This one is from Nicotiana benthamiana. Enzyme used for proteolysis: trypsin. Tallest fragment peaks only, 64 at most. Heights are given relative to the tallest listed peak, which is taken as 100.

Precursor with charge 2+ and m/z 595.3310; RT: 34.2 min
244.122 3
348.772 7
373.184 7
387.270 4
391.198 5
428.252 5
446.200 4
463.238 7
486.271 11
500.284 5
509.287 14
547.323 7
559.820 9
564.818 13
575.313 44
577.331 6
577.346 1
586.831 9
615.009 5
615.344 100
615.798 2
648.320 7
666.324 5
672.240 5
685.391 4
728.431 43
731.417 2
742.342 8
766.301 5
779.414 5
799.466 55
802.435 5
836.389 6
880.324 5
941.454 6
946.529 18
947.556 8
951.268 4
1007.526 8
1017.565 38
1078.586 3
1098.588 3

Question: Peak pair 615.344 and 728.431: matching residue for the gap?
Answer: Subtraction gives 113.087, which matches the residue mass of leucine or isoleucine (L/I) (113.084).

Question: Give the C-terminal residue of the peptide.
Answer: R, that is, arginine.

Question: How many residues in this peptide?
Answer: Peptide length = 11 residues.

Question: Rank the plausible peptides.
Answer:
1) TAAFALPTLER 99%

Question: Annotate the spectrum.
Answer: b4-18 (373.184), b4 (391.198), y4-18 (500.284), y9^2 (509.287), a6 (547.323), b6 (575.313), y5 (615.344), y6 (728.431), y7 (799.466), y8 (946.529), y9 (1017.565)

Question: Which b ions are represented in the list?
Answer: b4 and b6.